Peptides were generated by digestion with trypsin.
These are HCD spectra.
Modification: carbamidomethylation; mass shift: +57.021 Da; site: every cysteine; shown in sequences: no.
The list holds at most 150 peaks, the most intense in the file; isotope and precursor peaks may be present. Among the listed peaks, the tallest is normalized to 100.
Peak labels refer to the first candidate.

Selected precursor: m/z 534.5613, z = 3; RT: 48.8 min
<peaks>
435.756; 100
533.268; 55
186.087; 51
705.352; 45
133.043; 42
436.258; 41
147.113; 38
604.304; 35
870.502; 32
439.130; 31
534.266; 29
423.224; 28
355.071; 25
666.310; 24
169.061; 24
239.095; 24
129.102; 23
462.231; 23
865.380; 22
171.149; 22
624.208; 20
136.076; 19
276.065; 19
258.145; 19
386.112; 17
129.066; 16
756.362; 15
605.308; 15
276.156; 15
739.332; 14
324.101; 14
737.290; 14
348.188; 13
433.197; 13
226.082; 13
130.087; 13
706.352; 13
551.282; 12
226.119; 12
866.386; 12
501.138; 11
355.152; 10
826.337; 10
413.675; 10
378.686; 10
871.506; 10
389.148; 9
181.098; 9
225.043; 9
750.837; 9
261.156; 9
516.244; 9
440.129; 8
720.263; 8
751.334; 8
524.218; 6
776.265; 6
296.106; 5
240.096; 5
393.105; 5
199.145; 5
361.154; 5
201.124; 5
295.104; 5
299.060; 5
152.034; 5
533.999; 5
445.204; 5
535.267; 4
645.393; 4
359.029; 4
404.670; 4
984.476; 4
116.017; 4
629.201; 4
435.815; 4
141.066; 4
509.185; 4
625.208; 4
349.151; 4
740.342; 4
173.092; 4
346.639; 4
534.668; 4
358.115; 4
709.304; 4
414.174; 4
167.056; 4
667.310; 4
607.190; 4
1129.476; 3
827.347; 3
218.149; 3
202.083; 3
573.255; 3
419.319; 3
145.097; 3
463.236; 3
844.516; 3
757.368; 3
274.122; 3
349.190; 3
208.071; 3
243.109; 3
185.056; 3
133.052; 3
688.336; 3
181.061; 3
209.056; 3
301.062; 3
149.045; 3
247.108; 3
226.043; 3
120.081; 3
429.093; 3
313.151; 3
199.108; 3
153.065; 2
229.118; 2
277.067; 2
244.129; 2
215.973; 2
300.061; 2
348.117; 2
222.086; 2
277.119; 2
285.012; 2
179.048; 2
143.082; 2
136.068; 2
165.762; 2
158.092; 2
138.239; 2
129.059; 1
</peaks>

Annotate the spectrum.
186.087 → b_2
705.352 → y_7
133.043 → imm. C(cam)
147.113 → y_1
604.304 → y_6
439.130 → internal-YCD
169.061 → b_2-17
129.102 → y_1-18
462.231 → y_4
865.380 → y_8
624.208 → b_5
136.076 → imm. Y
605.308 → y_6 13C
737.290 → b_6
348.188 → y_3
433.197 → y_8^2+
130.087 → y_1-17
706.352 → y_7 13C
866.386 → y_8 13C
389.148 → internal-CDI
261.156 → y_2
516.244 → y_5-17
440.129 → internal-YCD 13C
720.263 → b_6-17
445.204 → y_4-17
509.185 → b_4
625.208 → b_5 13C
349.151 → b_3
463.236 → y_4 13C
349.190 → y_3 13C
244.129 → y_2-17
158.092 → a_2

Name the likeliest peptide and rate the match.
GQYCDICTAANSNK
Estimated probability: 0.99

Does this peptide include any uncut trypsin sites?
None present.